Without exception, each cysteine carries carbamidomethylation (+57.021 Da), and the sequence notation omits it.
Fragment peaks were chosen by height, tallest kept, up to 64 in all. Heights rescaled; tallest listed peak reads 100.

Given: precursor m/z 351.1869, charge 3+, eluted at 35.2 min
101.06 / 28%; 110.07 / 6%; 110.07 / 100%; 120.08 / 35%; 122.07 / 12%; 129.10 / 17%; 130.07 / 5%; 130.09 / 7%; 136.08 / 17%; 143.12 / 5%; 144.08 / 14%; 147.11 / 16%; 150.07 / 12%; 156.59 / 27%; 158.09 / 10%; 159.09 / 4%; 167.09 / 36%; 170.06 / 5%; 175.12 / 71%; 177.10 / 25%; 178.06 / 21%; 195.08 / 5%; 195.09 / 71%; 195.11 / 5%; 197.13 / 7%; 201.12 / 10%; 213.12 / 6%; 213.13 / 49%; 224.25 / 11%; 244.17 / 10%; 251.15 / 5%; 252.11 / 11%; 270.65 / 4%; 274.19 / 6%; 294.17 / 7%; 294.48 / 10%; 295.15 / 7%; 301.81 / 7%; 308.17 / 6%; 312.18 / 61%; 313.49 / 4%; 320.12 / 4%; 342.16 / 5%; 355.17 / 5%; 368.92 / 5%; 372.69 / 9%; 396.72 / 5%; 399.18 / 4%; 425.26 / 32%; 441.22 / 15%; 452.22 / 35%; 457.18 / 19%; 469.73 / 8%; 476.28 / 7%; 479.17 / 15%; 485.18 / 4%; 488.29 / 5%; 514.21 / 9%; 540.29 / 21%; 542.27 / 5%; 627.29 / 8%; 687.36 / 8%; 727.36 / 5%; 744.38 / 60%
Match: IGHGFDLHR (prob. 99%)
Modifications: none
Calculated mass: 1050.5359 Da
Precursor error: +2.8 ppm
Explained intensity: 67%
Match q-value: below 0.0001
Measured neutral mass: 1050.539 Da
Order not shown by the fragments: none
Fragment annotation: 110.07 -> imm(H), 120.08 -> imm(F), 143.12 -> a2, 156.59 -> y2++, 158.09 -> y1-NH3, 167.09 -> internal GH-CO, 175.12 -> y1, 195.09 -> internal GH, 213.13 -> y3++, 251.15 -> internal LH, 252.11 -> internal GHG, 270.65 -> y4++, 294.17 -> y2-H2O, 294.48 -> y7+++, 295.15 -> y2-NH3, 308.17 -> b3, 312.18 -> y2, 313.49 -> y8+++, 320.12 -> internal GFD, 342.16 -> internal HGF, 372.69 -> y6++, 399.18 -> internal GHGF, 425.26 -> y3, 441.22 -> y7++, 457.18 -> internal HGFD, 469.73 -> y8++, 540.29 -> y4, 627.29 -> b6, 687.36 -> y5, 727.36 -> y6-NH3, 744.38 -> y6

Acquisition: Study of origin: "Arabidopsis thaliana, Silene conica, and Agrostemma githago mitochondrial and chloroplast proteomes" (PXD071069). Sample conditions: organism: Arabidopsis thaliana; strain: Col-0; material: purified chloroplasts from rosette leaves; time: about 9 weeks after sowing; medium: potting mix, short day (10 h light); extract: PreOmics iST lysis, S-trap tryptic digest. For digestion, trypsin was used. How were the spectra acquired? On Q Exactive HF, using HCD.